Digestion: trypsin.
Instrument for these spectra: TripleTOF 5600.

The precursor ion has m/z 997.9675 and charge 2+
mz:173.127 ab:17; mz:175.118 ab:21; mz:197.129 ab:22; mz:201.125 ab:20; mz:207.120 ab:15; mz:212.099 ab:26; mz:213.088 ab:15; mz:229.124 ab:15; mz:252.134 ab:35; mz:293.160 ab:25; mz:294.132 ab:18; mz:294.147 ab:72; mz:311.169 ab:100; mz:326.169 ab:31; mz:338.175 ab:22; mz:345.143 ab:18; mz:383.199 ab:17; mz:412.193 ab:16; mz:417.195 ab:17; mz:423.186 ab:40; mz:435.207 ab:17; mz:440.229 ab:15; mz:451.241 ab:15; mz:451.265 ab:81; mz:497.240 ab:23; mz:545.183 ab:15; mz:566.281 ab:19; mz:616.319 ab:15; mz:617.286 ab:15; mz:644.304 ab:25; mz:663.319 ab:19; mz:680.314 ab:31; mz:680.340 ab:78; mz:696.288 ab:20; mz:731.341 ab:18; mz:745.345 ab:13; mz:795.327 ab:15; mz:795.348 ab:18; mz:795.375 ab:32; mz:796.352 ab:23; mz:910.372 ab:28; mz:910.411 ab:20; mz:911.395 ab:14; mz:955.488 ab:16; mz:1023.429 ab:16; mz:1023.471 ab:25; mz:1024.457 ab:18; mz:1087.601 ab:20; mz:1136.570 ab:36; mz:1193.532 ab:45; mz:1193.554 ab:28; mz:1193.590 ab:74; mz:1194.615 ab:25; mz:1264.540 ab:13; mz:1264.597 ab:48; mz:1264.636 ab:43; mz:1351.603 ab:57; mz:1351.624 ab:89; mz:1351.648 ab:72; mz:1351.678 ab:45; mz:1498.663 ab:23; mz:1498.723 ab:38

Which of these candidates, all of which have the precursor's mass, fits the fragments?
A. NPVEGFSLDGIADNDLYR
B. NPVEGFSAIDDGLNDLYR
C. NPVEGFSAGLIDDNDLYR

C.

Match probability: 99%
Annotation: y1 175.12; y3 451.27; y5 680.34; y6 795.38; y8 1023.47; y9 1136.57; y10 1193.59; y11 1264.64; y12 1351.65; y13 1498.72; b2 212.10; b3 311.17; b5 497.24; b6 644.30; b7 731.34; y5-NH3 663.32; b3-H2O 293.16; b3-NH3 294.15; b4-NH3 423.19; internal PV 197.13